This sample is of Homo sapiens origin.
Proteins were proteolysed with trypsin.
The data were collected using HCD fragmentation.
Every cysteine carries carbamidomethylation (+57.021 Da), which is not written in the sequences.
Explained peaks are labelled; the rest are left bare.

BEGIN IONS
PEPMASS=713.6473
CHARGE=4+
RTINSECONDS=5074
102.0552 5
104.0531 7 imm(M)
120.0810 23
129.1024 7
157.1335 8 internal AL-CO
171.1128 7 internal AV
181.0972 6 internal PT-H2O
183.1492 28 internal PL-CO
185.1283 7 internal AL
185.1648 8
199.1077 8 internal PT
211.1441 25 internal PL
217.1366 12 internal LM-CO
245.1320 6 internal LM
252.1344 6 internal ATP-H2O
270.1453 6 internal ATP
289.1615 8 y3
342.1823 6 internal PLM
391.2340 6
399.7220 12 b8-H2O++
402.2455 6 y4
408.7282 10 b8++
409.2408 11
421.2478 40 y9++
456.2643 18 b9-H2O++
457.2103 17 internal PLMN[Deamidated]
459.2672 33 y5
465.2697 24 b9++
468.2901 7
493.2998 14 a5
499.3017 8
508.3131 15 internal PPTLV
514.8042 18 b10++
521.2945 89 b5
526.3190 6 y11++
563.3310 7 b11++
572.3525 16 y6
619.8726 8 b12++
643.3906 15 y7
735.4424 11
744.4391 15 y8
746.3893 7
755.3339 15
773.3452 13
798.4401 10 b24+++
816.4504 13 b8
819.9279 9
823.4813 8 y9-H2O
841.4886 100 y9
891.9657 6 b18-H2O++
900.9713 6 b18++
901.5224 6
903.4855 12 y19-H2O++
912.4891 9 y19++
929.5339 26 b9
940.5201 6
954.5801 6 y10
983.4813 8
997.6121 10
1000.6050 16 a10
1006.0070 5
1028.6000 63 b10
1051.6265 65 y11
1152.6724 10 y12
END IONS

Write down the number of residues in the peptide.
29 residues in total.

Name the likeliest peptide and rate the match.
- RGHAVPPTLVPLMN[Deamidated]GSATPLPTALGLGGR (firm, 99%)

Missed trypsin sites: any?
Number missed: 1, directly after R1.

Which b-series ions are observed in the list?
b5, b8, b9, b10, b11, b12, b18 and b24.